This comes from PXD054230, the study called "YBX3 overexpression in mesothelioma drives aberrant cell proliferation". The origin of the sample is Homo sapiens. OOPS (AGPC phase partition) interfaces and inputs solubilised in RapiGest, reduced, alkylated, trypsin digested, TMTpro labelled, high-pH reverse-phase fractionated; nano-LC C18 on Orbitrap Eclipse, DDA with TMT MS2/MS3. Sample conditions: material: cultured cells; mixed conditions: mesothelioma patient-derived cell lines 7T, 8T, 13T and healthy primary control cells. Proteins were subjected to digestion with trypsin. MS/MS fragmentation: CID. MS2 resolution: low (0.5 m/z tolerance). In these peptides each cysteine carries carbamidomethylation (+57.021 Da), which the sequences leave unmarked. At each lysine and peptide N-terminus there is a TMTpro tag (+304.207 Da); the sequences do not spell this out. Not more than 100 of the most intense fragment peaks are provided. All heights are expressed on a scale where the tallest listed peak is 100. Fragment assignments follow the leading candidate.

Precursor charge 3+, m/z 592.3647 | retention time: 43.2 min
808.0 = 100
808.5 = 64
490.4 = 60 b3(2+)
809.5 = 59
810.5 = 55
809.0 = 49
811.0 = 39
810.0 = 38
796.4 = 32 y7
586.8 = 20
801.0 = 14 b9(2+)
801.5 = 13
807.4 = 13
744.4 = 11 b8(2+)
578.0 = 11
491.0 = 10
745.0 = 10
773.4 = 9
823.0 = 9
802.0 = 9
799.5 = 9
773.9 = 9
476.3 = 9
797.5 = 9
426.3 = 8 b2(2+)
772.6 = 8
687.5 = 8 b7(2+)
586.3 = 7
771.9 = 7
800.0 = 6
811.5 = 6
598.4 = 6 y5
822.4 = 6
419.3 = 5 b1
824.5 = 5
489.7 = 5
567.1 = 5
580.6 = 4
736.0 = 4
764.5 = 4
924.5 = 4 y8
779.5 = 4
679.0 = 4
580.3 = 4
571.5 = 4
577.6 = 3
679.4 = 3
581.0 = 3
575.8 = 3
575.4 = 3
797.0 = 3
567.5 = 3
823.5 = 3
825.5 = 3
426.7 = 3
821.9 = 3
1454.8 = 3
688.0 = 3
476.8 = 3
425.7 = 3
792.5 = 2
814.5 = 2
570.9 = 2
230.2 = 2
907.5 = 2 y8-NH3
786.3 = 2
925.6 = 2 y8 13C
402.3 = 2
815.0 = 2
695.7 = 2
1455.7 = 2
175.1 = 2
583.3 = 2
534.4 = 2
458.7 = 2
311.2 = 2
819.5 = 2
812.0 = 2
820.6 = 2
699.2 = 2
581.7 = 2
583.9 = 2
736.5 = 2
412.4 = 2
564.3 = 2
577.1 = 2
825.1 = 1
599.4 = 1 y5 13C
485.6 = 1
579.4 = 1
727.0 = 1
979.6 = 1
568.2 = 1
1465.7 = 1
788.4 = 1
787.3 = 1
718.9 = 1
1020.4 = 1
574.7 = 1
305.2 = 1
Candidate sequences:
- NKQPTPVNIR - 0.99
Mods: only the fixed ones | Elemental formula: C66[13C]14H137N19[15N]4O21 | Theoretical neutral mass: 1774.0710 Da | Cleavages seen: 7 of 9 | Taxon: Homo sapiens | Residues whose order the peaks leave open: P4-T5, P6-V7